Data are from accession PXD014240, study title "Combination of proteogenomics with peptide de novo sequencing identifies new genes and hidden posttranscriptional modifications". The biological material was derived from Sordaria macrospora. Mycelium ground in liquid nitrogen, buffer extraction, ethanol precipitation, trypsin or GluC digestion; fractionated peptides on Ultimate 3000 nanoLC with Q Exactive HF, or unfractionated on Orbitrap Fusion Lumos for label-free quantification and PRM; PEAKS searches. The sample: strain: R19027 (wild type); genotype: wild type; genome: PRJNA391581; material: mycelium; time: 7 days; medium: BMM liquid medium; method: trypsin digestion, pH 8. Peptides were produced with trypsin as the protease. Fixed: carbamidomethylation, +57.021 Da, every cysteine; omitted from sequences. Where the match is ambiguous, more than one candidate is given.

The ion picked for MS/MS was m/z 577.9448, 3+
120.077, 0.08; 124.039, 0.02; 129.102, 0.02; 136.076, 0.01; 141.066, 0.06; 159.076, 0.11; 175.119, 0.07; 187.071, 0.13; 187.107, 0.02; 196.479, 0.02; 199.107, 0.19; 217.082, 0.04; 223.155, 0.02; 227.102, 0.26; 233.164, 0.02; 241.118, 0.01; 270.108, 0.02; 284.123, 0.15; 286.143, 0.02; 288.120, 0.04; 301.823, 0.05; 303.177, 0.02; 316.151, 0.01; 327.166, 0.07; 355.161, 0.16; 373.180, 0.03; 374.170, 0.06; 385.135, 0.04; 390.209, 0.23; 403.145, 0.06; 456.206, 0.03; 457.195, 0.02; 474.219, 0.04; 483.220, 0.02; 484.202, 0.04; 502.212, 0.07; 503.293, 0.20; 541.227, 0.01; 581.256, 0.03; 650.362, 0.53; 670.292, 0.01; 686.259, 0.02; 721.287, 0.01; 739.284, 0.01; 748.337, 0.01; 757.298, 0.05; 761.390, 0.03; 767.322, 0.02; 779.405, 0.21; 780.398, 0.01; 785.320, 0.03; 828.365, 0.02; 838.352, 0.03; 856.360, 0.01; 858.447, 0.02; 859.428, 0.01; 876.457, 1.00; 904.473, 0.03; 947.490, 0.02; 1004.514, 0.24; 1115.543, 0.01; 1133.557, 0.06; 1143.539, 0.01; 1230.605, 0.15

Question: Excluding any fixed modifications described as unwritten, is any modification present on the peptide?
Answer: The answer is no.

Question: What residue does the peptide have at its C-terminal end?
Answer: Arginine, R.

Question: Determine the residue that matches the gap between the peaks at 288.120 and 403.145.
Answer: Here the gap is 115.025, a match for aspartate (D) with its residue mass of 115.027.

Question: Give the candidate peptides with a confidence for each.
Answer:
#1 GETDVPEGAPEFISQR [almost certain]

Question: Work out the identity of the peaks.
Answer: 175.12 [y1], 303.18 [y2], 390.21 [y3], 503.29 [y4], 650.36 [y5], 779.41 [y6], 876.46 [y7], 947.49 [y8], 1004.51 [y9], 1133.56 [y10], 1230.61 [y11], 187.07 [b2], 288.12 [b3], 403.15 [b4], 502.21 [b5], 856.36 [b9], 373.18 [y3-NH3], 761.39 [y6-H2O], 858.45 [y7-H2O], 859.43 [y7-NH3], 1115.54 [y10-H2O], 270.11 [b3-H2O], 385.14 [b4-H2O], 484.20 [b5-H2O], 581.26 [b6-H2O], 767.32 [b8-H2O], 838.35 [b9-H2O], 159.08 [a2], 474.22 [a5], 199.11 [int. PE-CO], 217.08 [int. TD], 227.10 [int. PE], 284.12 [int. PEG], 316.15 [int. TDV], 355.16 [int. PEGA], 374.17 [int. PEF]

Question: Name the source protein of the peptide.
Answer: Chitin synthase (SMACR_03109, A0A8S8ZZ70), residues 524 to 539.